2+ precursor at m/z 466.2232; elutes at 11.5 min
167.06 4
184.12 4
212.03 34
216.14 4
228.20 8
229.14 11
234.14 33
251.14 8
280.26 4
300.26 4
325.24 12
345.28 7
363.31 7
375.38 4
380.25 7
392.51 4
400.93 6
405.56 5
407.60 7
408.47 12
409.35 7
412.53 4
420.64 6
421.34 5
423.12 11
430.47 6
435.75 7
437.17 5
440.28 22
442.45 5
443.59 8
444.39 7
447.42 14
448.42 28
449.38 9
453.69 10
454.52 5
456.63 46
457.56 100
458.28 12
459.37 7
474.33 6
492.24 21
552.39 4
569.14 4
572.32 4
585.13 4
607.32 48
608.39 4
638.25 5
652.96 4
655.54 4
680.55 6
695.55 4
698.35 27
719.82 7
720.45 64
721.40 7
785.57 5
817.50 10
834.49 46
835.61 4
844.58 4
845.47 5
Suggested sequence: PNIDEESK
Probability: 99%
Formula: C38H62N10O17
Calculated mass: 930.4294 Da
Mass error: +2.6 ppm
Intensity explained: 57%
Bond coverage: 6 of 7
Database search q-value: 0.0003
From protein: Small ribosomal subunit protein bS6 (rpsF, P21468)
Taxon: Bacillus subtilis
Precursor neutral mass: 930.432 Da
Order taken from the database: S7-K8
Assigned peaks: prec-H2O++ = 457.56; y6+ = 720.45; y5+ = 607.32; y7+ = 834.49; b2+ = 212.03; y2+ = 234.14; b6+ = 698.35; b4+ = 440.28; y4+ = 492.24; b3+ = 325.24; y7-NH3+ = 817.50; y3+ = 363.31; y3-H2O+ = 345.28; y6+ M+1 = 721.40; y4-H2O+ = 474.33; a2+ = 184.12; y7+ M+1 = 835.61; y5+ M+1 = 608.39; y2-H2O+ = 216.14

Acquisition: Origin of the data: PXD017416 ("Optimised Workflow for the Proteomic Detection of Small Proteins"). The sample comes from Bacillus subtilis subsp. subtilis str. 168. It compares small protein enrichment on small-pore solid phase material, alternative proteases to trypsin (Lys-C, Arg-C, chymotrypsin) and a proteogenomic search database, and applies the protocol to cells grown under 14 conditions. Conditions of this sample: strain: 168 trp+; material: cells (intracellular proteins); extract: Arg-C digest; method: LTQ Orbitrap Elite, CID. Protein digestion was performed with trypsin. How were the ions fragmented? By CID. Fragments were measured at unit resolution, so match them within 0.5 m/z.